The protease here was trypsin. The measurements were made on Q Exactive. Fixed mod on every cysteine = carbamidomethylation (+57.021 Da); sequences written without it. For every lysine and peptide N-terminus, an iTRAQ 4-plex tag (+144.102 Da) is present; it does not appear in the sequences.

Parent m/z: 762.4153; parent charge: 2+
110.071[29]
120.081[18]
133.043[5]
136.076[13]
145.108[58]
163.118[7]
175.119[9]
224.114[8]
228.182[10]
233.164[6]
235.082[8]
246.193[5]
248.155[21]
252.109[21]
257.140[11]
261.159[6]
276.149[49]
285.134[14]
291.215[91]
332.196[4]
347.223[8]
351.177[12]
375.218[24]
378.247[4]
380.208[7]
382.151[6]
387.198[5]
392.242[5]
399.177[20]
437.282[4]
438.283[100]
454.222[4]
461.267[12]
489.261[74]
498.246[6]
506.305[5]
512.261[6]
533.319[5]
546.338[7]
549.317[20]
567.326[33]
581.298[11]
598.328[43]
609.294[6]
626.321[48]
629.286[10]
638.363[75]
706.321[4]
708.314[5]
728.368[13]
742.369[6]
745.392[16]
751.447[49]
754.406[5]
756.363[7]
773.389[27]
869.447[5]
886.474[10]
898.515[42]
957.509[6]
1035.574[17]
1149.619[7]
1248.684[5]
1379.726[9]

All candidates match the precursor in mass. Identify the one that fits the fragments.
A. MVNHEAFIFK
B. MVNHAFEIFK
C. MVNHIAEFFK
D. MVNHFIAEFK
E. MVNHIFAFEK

D fits best. Totals of matched b and y ions: 10 for A, 10 for B, 10 for C, 17 for D and 13 for E.

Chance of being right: 99%
Peaks accounted for: {"110.071": "immonium H", "120.081": "immonium F", "145.108": "tag ion", "224.114": "int NH-CO", "233.164": "int FI-CO", "248.155": "a1", "252.109": "int NH", "257.140": "int HF-CO", "261.159": "int FI", "276.149": "b1", "285.134": "int HF", "291.215": "y1", "332.196": "int FIA", "347.223": "a2", "351.177": "int VNH", "375.218": "b2", "387.198": "b5^2+", "399.177": "int NHF", "438.283": "y2", "461.267": "a3", "489.261": "b3", "498.246": "int VNHF", "512.261": "int NHFI", "549.317": "y3-H2O", "567.326": "y3", "598.328": "a4", "609.294": "b4-NH3", "626.321": "b4", "638.363": "y4", "745.392": "a5", "751.447": "y5", "756.363": "b5-NH3", "773.389": "b5", "869.447": "b6-NH3", "886.474": "b6", "898.515": "y6", "957.509": "b7", "1035.574": "y7", "1149.619": "y8", "1248.684": "y9"}